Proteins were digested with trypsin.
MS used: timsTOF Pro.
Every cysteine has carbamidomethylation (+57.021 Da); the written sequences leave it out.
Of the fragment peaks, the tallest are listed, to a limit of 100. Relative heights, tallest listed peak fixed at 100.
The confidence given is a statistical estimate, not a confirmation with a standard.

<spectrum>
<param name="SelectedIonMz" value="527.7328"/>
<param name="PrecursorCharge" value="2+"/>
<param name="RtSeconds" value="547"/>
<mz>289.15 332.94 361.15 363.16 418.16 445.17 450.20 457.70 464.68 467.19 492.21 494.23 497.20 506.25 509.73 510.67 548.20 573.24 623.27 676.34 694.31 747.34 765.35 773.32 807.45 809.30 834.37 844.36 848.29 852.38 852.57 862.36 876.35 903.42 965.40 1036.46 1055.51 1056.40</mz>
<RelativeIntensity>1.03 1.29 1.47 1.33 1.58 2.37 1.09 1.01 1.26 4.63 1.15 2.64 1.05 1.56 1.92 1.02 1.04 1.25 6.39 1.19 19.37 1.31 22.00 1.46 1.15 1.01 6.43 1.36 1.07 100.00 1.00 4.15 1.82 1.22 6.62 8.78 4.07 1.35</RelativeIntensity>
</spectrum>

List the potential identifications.
AMSAAEMTDK [99%]

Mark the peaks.
ion	m/z
b4	361.15
y9++	492.21
y4	494.23
y5	623.27
y6	694.31
y7-H2O	747.34
y7	765.35
y8-H2O	834.37
y8	852.38
y9-H2O	965.40